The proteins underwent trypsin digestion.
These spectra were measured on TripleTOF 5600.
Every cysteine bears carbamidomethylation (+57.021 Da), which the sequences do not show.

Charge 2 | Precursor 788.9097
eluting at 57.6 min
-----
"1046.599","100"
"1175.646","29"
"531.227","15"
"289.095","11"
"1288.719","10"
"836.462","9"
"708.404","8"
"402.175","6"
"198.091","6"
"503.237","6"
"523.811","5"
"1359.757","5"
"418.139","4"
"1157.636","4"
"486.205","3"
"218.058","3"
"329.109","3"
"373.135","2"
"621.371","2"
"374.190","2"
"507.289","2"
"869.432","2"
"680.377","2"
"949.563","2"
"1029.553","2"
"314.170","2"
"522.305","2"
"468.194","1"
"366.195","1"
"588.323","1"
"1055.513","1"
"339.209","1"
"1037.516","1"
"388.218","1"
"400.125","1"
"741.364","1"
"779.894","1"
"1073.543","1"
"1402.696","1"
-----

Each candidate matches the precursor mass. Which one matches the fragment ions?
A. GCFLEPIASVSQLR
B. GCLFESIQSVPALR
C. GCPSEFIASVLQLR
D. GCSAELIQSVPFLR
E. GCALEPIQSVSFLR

Chosen: E (GCALEPIQSVSFLR).

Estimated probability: 99%
Peak labels:
- 218.058: b(2)
- 289.095: b(3)
- 314.170: internal ALE
- 402.175: b(4)
- 522.305: y(4)
- 523.811: y(9)²⁺
- 531.227: b(5)
- 588.323: y(10)²⁺
- 621.371: y(5)
- 680.377: y(12)²⁺
- 708.404: y(6)
- 741.364: b(7)
- 779.894: prec-H2O²⁺
- 836.462: y(7)
- 869.432: b(8)
- 949.563: y(8)
- 1029.553: y(9)-NH3
- 1037.516: b(10)-H2O
- 1046.599: y(9)
- 1055.513: b(10)
- 1157.636: y(10)-H2O
- 1175.646: y(10)
- 1288.719: y(11)
- 1359.757: y(12)
- 1402.696: b(13)